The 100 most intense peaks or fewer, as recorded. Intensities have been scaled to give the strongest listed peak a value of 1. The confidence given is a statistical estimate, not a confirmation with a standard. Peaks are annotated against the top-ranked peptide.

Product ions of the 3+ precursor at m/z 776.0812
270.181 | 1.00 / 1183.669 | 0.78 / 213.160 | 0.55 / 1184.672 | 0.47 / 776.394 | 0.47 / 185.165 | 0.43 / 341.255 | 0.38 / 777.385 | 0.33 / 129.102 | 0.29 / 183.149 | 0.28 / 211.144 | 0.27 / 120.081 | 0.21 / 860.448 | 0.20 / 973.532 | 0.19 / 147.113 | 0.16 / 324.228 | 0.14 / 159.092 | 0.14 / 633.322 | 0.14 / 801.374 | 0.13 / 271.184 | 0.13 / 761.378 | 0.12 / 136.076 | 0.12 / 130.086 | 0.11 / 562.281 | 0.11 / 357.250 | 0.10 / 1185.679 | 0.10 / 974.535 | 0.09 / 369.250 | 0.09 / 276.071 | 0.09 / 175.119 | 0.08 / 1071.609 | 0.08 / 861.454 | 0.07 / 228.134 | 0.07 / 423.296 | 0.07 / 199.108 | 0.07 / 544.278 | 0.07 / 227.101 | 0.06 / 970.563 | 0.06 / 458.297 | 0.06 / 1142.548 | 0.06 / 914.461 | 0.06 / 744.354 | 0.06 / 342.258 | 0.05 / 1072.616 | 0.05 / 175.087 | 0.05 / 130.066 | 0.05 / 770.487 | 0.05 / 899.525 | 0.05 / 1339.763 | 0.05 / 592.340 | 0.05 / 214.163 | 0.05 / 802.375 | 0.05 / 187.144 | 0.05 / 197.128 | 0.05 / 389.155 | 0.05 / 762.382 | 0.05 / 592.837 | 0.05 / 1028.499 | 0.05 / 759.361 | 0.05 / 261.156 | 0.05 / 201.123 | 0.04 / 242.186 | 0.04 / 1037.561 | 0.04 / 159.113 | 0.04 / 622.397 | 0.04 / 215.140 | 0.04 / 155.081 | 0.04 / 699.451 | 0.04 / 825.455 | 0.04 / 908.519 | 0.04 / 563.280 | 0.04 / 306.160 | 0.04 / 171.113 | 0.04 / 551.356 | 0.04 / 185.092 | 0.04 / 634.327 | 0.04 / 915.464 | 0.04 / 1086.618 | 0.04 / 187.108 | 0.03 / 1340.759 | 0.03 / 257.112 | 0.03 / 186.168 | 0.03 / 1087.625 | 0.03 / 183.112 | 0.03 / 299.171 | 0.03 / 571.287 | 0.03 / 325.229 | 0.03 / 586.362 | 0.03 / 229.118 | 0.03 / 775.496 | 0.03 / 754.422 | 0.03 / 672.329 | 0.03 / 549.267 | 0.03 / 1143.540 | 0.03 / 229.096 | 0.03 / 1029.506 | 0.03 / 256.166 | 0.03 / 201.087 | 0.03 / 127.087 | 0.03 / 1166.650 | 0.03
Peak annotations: 147.113 is y1, 357.250 is y3, 458.297 is y4, 586.362 is y5, 699.451 is y6, 770.487 is y7, 899.525 is y8, 970.563 is y9, 1071.609 is y10, 571.287 is b5, 672.329 is b6, 801.374 is b7, 914.461 is b8, 1028.499 is b9, 1142.548 is b10, 129.102 is y1-H2O, 130.086 is y1-NH3, 242.186 is y2-H2O, 754.422 is y14-H2O 2+, 802.375 is b7 isotope, 915.464 is b8 isotope, 1029.506 is b9 isotope, 1072.616 is y10 isotope
Top candidate: ADRDITEINNLTAEAIQTPLK
ID confidence: 90%
Also possible: nothing close
Elemental formula: C99H168N28O36
Theoretical neutral mass: 2325.2176 Da
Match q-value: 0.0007
Protein's organism: Mus musculus
Measured neutral mass: 2325.222 Da
Probably co-isolated: VLGVPIIVQASQAEK [z=2] - 213.160 is b2, 270.181 is b3, 369.250 is b4, 562.281 is y5, 633.322 is y6, 761.378 is y7, 860.448 is y8, 973.532 is y9, 1086.618 is y10, 1183.669 is y11, 1339.763 is y13

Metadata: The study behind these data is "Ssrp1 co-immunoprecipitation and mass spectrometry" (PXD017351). Organism of origin: Mus musculus. Experimental condition: strain: E14 embryonic stem cells; material: cells; treatment: bait: 3HA-Ssrp1; extract: anti-HA immunoprecipitation. Protease used: trypsin. The instrument in this experiment was Q Exactive; ions were fragmented by HCD.